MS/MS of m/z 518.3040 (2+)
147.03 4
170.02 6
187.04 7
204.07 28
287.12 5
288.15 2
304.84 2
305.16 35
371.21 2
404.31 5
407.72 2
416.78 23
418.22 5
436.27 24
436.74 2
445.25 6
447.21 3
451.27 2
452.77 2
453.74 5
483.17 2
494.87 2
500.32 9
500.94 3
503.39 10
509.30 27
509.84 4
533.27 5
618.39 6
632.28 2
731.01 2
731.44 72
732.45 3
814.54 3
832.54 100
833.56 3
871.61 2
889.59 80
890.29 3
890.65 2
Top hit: (tmtpro)-VVDITGQ (prob. 99%)
Intensity explained: 79%
Bond coverage: 6 of 6
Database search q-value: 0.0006
Protein: Uncharacterized protein (KY5_6405c, A0A291QIZ3)
Location: 143-149
Observed mass: 1034.593 Da
Order taken from the database: none
Interpreted peaks: 147.03 -> y_1, 187.04 -> y_2-NH3, 204.07 -> y_2, 287.12 -> y_3-H2O, 305.16 -> y_3, 404.31 -> b_1, 418.22 -> y_4, 503.39 -> b_2, 509.30 -> p-H2O++, 533.27 -> y_5, 618.39 -> b_3, 632.28 -> y_6, 731.44 -> b_4, 732.45 -> b_4 M+1, 814.54 -> b_5-H2O, 832.54 -> b_5, 833.56 -> b_5 M+1, 871.61 -> b_6-H2O, 889.59 -> b_6

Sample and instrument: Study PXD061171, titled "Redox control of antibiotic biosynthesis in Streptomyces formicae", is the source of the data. Sample organism: Streptomyces formicae. Digestion enzyme: trypsin. Acquisition: CID on Orbitrap Eclipse. Expect fragment mass errors of up to 0.5 m/z.